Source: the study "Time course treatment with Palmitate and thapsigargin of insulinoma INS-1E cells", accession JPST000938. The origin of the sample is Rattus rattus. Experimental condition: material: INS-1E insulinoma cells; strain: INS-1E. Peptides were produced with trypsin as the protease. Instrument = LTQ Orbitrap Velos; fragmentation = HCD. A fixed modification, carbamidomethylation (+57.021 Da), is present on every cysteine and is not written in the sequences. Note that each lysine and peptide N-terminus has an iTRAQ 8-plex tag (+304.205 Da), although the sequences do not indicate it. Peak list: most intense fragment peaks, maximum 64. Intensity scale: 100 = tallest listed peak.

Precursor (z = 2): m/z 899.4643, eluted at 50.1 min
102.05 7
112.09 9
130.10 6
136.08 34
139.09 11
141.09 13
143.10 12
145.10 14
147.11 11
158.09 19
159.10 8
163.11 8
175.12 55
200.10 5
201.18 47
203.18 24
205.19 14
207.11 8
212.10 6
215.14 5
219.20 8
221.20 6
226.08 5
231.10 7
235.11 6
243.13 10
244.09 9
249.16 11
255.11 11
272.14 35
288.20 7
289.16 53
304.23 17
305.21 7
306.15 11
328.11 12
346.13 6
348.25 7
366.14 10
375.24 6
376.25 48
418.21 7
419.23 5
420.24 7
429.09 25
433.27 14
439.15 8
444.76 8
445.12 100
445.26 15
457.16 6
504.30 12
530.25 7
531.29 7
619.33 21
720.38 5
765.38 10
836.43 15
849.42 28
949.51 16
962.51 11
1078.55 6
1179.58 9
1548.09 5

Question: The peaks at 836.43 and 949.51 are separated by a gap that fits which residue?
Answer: Taking the difference yields 113.08, in agreement with leucine or isoleucine (L/I), residue mass 113.08.

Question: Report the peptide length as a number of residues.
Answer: Residue count: 13.

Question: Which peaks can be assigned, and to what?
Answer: 175.12 is y1, 289.16 is y2, 418.21 is y3, 531.29 is y4, 765.38 is y6, 836.43 is y7, 949.51 is y8, 1078.55 is y9, 1179.58 is y10, 376.25 is b1, 504.30 is b2, 619.33 is b3, 720.38 is b4, 849.42 is b5, 962.51 is b6, 158.09 is y1-NH3, 272.14 is y2-NH3, 348.25 is a1, 207.11 is int AY-CO, 215.14 is int EL-CO, 231.10 is int TE, 235.11 is int AY, 243.13 is int EL, 244.09 is int QD, 306.15 is int AAY, 328.11 is int DTE-H2O, 346.13 is int DTE, 419.23 is int LAAY, 102.05 is imm E, 112.09 is imm R-NH3, 136.08 is imm Y, 305.21 is tag ion

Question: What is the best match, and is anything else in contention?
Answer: AQDTELAAYLENR
ID confidence: very strong
Other contenders: none